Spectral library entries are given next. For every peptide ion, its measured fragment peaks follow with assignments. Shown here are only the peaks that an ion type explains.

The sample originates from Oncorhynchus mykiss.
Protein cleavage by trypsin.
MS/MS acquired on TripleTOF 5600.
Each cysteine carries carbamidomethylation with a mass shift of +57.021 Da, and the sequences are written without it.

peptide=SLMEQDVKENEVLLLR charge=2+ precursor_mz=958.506
1455.818 = 32 = y12
1438.775 = 33 = y12-NH3
1327.770 = 40 = y11
1212.739 = 53 = y10
1113.648 = 100 = y9
1060.489 = 21 = b9
514.361 = 42 = y4
401.293 = 32 = y3
288.206 = 32 = y2
Assignment confidence: 99%

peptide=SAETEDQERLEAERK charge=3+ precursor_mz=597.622
1703.812 = 7 = y14
1632.775 = 100 = y13
1486.684 = 11 = y12-NH3
1402.685 = 32 = y11
1384.697 = 6 = y11-H2O
1158.622 = 18 = y9
807.886 = 14 = y13-H2O^2
752.371 = 86 = y12^2
637.328 = 22 = y10^2
632.326 = 12 = y5
628.333 = 6 = y10-H2O^2
571.301 = 6 = y9-NH3^2
503.293 = 15 = y4
451.265 = 4 = y7^2
389.162 = 7 = b4
303.210 = 5 = y2
288.120 = 16 = b3
201.086 = 6 = int. AE
Assignment confidence: 99%

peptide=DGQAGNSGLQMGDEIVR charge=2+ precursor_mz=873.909
1446.715 = 37 = y14
1375.636 = 42 = y13
1358.652 = 26 = y13-NH3
1318.636 = 16 = y12
1204.595 = 79 = y11
1117.581 = 78 = y10
1100.541 = 16 = y10-NH3
1060.558 = 47 = y9
947.455 = 100 = y8
819.407 = 95 = y7
688.360 = 63 = y6
669.271 = 16 = b8-H2O
631.344 = 18 = y5
613.226 = 16 = b7-NH3
372.157 = 11 = b4
301.117 = 36 = b3
274.182 = 16 = y2
Assignment confidence: 99%

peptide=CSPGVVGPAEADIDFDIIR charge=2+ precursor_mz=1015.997
1431.696 = 100 = y13
1413.708 = 6 = y13-H2O
1374.669 = 33 = y12
1277.642 = 8 = y11
1206.617 = 10 = y10
1077.550 = 21 = y9
891.492 = 31 = y7
663.382 = 31 = y5
657.310 = 10 = b7
600.281 = 21 = b6
501.223 = 6 = b5
402.147 = 12 = b4
401.288 = 39 = y3
298.140 = 12 = int. PAE
254.151 = 33 = int. PGV
Assignment confidence: 99%

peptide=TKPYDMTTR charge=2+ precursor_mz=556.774
883.399 = 100 = y7
786.344 = 10 = y6
623.283 = 7 = y5
605.294 = 2 = b5
508.252 = 6 = y4
442.197 = 9 = y7^2
230.152 = 8 = b2
Assignment confidence: 99%